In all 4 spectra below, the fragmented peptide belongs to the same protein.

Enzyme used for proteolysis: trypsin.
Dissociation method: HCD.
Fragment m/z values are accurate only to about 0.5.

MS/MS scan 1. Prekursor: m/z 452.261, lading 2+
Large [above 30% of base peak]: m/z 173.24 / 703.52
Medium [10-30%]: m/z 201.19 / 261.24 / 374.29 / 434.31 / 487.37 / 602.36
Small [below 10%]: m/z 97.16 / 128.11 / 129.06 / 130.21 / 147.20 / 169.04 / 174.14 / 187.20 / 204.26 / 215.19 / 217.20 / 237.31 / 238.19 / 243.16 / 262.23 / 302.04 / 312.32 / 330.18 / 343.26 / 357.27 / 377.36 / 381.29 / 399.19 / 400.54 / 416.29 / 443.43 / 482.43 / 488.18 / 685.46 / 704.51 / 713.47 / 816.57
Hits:
#1 SLTDLLGGK (almost certain)
Peak identities: y1 at 147.20, y2 at 204.26, y3 at 261.24, y4 at 374.29, y5 at 487.37, y6 at 602.36, y7 at 703.52, b2 at 201.19, y1-H2O at 129.06, y3-H2O at 243.16, y7-H2O at 685.46, b4-H2O at 399.19, a2 at 173.24, precursor-H2O 2+ at 443.43, y5 13C at 488.18, y7 13C at 704.51

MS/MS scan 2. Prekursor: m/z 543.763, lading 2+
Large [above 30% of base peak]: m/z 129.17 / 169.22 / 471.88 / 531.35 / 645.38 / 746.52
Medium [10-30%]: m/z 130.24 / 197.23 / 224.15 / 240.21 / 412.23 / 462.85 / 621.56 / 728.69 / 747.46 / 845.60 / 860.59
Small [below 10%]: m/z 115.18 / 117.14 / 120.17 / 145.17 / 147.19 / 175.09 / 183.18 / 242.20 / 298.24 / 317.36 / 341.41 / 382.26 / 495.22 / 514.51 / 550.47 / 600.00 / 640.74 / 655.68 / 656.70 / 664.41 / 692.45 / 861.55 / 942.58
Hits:
#1 GSPVTNPGSDR (almost certain)
Peak identities: y1 at 175.09, y5 at 531.35, y6 at 645.38, y7 at 746.52, y8 at 845.60, y9 at 942.58, y9 2+ at 471.88, b2 at 145.17, b3 at 242.20, b4 at 341.41, y9-H2O 2+ at 462.85, b3-H2O at 224.15, b8-H2O at 692.45, a2 at 117.14, y7 13C at 747.46

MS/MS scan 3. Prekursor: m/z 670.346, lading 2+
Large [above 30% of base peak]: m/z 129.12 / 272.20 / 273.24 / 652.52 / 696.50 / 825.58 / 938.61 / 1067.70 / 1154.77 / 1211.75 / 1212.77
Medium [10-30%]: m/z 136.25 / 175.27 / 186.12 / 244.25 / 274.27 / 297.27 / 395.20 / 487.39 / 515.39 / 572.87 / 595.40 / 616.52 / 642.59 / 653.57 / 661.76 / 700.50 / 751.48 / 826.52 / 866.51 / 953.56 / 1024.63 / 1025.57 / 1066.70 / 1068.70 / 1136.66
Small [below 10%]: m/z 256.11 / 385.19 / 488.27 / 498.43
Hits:
#1 KGSEIETSIYGR (almost certain)
Peak identities: y1 at 175.27, y3 at 395.20, y5 at 595.40, y6 at 696.50, y7 at 825.58, y8 at 938.61, y9 at 1067.70, y10 at 1154.77, y11 at 1211.75, b2 at 186.12, b5 at 515.39, y10-H2O at 1136.66, b3-NH3 at 256.11, b4-NH3 at 385.19, b5-NH3 at 498.43, a5 at 487.39, precursor-H2O 2+ at 661.76, Y immonium at 136.25, y7 13C at 826.52, y9 13C at 1068.70, y11 13C at 1212.77

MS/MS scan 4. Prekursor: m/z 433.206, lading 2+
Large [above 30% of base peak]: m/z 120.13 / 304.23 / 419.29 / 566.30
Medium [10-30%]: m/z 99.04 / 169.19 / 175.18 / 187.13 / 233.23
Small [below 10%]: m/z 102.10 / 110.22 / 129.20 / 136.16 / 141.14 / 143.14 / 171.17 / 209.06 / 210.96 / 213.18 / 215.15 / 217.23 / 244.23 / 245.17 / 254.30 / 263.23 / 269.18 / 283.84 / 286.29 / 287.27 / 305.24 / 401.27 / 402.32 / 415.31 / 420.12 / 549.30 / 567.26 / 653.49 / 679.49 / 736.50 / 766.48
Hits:
#1 EGLFDER (almost certain)
Peak identities: y1 at 175.18, y2 at 304.23, y3 at 419.29, y4 at 566.30, y4 2+ at 283.84, y5 at 679.49, y6 at 736.50, b2 at 187.13, y2-H2O at 286.29, y3-H2O at 401.27, y4-NH3 at 549.30, b2-H2O at 169.19, a1 at 102.10, F immonium at 120.13, y3 13C at 420.12, y4 13C at 567.26

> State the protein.
DNA-directed RNA polymerase subunit beta' (rpoC, Q9RVW0).